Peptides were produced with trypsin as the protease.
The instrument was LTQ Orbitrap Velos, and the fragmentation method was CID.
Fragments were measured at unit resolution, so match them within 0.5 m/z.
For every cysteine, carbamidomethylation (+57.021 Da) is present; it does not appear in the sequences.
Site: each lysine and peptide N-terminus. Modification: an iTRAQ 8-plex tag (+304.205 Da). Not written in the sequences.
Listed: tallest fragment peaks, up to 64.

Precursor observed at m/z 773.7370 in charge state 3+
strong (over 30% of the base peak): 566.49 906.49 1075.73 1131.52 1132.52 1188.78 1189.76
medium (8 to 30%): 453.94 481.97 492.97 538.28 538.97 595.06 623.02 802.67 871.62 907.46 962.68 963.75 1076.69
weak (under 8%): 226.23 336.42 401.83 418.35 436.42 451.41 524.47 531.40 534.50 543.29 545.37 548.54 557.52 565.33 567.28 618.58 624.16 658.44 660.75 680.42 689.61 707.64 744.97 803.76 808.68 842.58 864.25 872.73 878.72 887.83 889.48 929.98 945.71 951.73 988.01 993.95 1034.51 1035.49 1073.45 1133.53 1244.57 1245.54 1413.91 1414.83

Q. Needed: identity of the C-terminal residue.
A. It is arginine (R).

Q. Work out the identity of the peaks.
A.
y7^2+: 453.94
b6^2+: 481.97
b2: 531.40
y4: 565.33
y9^2+: 566.49
b8^2+: 595.06
b3: 618.58
y10^2+: 623.02
y5: 680.42
b4: 689.61
b10^2+: 707.64
b5: 802.67
b5 iso1: 803.76
y7-17: 889.48
y7: 906.49
y7 iso1: 907.46
b6: 962.68
b6 iso1: 963.75
y8: 1034.51
b7: 1075.73
b7 iso1: 1076.69
y9: 1131.52
y9 iso1: 1132.52
b8: 1188.78
b8 iso1: 1189.76
y10: 1244.57
y10 iso1: 1245.54
b10: 1413.91
b10 iso1: 1414.83

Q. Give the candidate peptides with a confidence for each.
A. LLSALCILPQPEDM[+15.9949]NER
Match confidence: 99%
Lower-ranked matches: none found